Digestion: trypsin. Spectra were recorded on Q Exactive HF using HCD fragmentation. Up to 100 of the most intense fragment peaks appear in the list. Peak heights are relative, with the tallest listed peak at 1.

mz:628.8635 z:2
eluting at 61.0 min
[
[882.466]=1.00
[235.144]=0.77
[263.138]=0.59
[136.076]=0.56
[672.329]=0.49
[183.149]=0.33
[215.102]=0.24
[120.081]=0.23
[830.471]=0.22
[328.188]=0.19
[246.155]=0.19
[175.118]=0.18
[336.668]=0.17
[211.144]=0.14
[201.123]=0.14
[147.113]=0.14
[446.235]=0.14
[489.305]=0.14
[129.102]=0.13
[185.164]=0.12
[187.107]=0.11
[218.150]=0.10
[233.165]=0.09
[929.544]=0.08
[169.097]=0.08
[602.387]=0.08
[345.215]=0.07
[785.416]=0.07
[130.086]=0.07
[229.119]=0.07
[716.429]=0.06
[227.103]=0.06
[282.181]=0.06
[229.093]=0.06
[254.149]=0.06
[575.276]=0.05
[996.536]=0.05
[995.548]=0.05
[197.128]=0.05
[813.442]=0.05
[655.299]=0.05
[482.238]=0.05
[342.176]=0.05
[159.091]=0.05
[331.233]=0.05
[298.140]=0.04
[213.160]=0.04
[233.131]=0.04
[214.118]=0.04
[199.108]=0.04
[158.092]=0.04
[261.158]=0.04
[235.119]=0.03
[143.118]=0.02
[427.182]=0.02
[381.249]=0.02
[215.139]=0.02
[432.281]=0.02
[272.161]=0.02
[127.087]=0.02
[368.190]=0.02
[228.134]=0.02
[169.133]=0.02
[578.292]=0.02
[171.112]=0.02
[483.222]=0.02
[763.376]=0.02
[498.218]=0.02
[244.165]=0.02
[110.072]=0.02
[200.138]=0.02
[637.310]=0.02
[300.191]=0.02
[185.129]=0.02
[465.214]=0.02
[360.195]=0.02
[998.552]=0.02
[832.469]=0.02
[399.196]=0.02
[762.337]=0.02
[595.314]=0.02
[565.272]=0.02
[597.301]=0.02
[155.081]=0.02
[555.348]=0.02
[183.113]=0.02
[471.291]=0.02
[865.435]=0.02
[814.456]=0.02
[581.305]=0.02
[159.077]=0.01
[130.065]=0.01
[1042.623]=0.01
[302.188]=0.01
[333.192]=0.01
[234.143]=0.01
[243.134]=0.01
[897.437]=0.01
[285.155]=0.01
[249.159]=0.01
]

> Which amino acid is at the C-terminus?
Lysine, symbol K.

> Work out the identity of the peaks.
y1 +K = 147.113, y2 +A = 218.150, y3 +I = 331.233, y4 +T = 432.281, y5 +G = 489.305, y6 +L = 602.387, y7 +N = 716.429, y8 +N = 830.471, y9 +V = 929.544, y10 +L = 1042.623, b2 +VD = 215.102, b3 +L = 328.188, y1-H2O = 129.102, y1-NH3 = 130.086, y2-H2O = 200.138, y2-NH3 = 201.123, y5-H2O = 471.291, y8-NH3 = 813.442, a2 = 187.107, a3 = 300.191

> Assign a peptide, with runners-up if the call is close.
{"VDLVNNLGTIAK": "99%"}

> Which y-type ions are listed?
y1, y2, y3, y4, y5, y6, y7, y8, y9 and y10.